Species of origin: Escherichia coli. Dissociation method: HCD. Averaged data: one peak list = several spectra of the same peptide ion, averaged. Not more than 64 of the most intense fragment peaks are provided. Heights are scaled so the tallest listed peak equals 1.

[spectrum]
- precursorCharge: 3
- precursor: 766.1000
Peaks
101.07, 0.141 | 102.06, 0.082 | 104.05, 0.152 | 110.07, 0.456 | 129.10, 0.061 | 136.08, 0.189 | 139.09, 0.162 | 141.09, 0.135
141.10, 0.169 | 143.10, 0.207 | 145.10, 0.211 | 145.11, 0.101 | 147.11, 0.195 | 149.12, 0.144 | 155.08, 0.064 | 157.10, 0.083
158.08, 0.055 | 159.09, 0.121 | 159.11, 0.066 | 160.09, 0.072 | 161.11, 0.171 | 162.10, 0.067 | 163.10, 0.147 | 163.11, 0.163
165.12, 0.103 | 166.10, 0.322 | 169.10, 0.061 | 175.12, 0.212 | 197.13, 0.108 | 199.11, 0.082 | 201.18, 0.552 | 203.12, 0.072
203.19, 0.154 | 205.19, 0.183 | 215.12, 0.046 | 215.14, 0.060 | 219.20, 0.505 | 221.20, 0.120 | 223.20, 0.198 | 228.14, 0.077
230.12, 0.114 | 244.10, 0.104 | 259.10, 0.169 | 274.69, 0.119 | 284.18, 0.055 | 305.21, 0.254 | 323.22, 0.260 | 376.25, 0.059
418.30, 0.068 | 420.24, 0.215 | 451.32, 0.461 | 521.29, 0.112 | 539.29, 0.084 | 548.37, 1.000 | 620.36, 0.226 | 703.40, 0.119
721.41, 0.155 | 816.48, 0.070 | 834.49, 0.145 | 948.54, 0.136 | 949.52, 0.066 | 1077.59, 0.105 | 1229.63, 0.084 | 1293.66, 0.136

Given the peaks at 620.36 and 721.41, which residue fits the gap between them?
Taking the difference yields 101.05, in agreement with threonine (T), residue mass 101.05.

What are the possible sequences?
[iTRAQ8plex]-DTVTLNETDLTQIPK[iTRAQ8plex]
Estimated confidence: high

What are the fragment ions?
{"y2": 548.37, "y1": 451.32, "whole tag": 305.21, "b3": 620.36, "b1": 420.24, "b4": 721.41, "b5": 834.49, "imm Q": 101.07, "b6": 948.54, "b9": 1293.66, "y2(2+)": 274.69, "b4-H2O": 703.40, "b2": 521.29, "b7": 1077.59, "imm E": 102.06, "b5-H2O": 816.48}

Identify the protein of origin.
Acid stress chaperone HdeB (hdeB, P0AET2), residues 68 to 82.

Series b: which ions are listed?
b1, b2, b3, b4, b5, b6, b7 and b9.

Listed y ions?
y1 and y2.

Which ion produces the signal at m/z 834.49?
Ion b5 is the peak at m/z 834.49: the first 5 residues (DTVTL), charge 1+.